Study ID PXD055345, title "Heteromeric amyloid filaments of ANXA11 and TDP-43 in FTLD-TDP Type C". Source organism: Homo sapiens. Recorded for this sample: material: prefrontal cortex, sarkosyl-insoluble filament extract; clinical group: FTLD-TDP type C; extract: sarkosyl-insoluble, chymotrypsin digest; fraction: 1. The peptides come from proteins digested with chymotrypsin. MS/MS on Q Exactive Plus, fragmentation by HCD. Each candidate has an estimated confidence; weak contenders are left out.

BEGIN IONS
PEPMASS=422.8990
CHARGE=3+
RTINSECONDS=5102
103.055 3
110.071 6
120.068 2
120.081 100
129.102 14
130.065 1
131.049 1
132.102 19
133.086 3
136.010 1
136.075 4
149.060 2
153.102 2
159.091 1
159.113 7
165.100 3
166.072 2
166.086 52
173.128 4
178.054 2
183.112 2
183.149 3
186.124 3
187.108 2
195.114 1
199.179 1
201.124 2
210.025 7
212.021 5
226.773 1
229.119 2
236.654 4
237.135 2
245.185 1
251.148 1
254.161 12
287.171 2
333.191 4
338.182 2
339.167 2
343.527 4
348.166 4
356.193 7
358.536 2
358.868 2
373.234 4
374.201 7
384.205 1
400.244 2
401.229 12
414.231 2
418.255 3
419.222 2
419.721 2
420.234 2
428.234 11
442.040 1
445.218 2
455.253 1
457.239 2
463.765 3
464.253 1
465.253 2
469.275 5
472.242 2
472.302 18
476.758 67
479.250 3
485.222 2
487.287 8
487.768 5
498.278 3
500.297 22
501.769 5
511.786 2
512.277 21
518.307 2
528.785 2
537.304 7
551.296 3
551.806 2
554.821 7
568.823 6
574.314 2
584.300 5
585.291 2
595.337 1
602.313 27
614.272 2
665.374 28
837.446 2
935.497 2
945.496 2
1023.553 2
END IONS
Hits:
  KGTSLDPRFVF (prob. 0.99)
Formula: C59H91N15O16; Calculated mass: 1265.6768 Da; Measured neutral mass: 1265.675 Da
What each peak is:
120.081,imm. F
166.086,y1
173.128,internal SL-CO
183.112,internal SL-H2O
186.124,b2
201.124,internal SL
229.119,internal LD
254.161,internal PR
287.171,b3
333.191,y5^2
356.193,b4-H2O
374.201,b4
401.229,internal PRF
419.721,b8-NH3^2
428.234,b8^2
469.275,b5-H2O
487.287,b5
500.297,internal PRFV
501.769,b9^2
551.296,b10^2
574.314,a6
584.300,b6-H2O
585.291,b6-NH3
602.313,b6
665.374,y5
837.446,b8-H2O